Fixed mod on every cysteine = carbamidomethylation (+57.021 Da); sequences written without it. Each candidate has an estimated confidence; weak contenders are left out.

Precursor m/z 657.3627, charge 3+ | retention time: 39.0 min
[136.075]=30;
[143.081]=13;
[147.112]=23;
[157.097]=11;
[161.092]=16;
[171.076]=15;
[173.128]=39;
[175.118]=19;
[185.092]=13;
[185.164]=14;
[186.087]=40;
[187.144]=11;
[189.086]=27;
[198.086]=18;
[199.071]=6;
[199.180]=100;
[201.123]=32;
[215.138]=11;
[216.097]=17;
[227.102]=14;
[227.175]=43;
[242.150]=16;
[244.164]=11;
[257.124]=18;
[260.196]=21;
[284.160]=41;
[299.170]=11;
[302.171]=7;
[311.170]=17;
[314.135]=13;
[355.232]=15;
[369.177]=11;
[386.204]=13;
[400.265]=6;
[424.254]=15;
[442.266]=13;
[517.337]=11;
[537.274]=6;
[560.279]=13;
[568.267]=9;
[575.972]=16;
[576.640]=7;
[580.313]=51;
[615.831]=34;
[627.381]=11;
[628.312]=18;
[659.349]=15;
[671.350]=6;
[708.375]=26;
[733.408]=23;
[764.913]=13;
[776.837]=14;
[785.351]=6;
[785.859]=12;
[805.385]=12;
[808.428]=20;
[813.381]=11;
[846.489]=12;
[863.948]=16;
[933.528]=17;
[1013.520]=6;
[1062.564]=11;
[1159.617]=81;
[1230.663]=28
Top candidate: LLQSIGQAPESISEKELK, 99%
PTMs: none | Monoisotopic mass: 1969.0732 Da | Intensity explained: 65% | Bonds covered: 13 of 17 | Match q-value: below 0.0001 | Protein: NEDD8-activating enzyme E1 regulatory subunit (NAE1, Q13564) | Species: Homo sapiens | Stretches of unproven order: G6-Q7, S13-E14, K15-E16
Assigned peaks:
mz,ion
147.11,y_1
260.20,y_2
517.34,y_4
733.41,y_6
846.49,y_7
933.53,y_8
1062.56,y_9
1159.62,y_10
580.31,y_10^2
1230.66,y_11
615.83,y_11^2
708.38,y_13^2
764.91,y_14^2
808.43,y_15^2
227.18,b_2
355.23,b_3
442.27,b_4
671.35,y_12-17^2
863.95,y_16-17^2
424.25,b_4-18
199.18,a_2
173.13,int SI-28
186.09,int GQ
198.09,int QS-18
201.12,int SI
216.10,int QS
227.10,int PE
242.15,int LQ
257.12,int GQA
299.17,int IGQ
314.14,int PES
386.20,int QSIG

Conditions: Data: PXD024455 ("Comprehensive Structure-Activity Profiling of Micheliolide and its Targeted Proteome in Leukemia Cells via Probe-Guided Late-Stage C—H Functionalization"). Species: Homo sapiens. Conditions of this sample: strain: M9-ENL1; material: cell lysate; extract: neutravidin pull-down with biotinylated micheliolide probe. Cleavage enzyme: trypsin. Fragmentation was carried out by HCD, with Q Exactive Plus as the instrument.